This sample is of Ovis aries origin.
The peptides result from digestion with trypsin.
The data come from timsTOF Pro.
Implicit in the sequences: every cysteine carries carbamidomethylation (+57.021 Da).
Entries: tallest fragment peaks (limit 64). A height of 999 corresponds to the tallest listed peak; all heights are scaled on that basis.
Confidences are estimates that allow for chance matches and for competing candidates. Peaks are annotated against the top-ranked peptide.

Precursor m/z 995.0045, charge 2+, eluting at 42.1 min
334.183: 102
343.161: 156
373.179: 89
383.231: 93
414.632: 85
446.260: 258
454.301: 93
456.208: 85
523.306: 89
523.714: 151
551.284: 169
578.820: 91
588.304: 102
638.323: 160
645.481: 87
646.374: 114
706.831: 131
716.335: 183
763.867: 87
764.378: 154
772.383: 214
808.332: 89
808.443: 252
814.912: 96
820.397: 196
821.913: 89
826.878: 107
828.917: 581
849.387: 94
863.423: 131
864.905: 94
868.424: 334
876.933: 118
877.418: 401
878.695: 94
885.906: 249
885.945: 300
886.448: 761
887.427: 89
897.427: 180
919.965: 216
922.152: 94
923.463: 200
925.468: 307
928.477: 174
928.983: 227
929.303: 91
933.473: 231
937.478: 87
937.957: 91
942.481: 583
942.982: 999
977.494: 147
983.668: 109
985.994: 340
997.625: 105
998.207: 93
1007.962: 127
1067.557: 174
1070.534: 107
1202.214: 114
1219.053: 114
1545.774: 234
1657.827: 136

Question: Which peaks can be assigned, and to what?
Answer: {"446.260": "y4", "646.374": "y6", "937.478": "y18²⁺", "551.284": "b5", "638.323": "b6", "808.443": "b8", "923.463": "b9", "1070.534": "b10", "772.383": "b15²⁺", "828.917": "b16²⁺", "885.945": "b17²⁺", "942.481": "b18²⁺", "928.477": "y18-H2O²⁺", "928.983": "y18-NH3²⁺", "706.831": "b14-H2O²⁺", "763.867": "b15-NH3²⁺", "820.397": "b16-NH3²⁺", "876.933": "b17-H2O²⁺", "877.418": "b17-NH3²⁺", "933.473": "b18-H2O²⁺", "985.994": "prec-H2O²⁺", "454.301": "int IINL", "942.982": "b18²⁺ iso1"}

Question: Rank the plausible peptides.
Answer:
  DGKLHSGIDFGDTSIINLS, probability 99%

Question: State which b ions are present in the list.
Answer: b5, b6, b8, b9, b10, b15, b16, b17 and b18.

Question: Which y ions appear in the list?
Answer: y4, y6 and y18.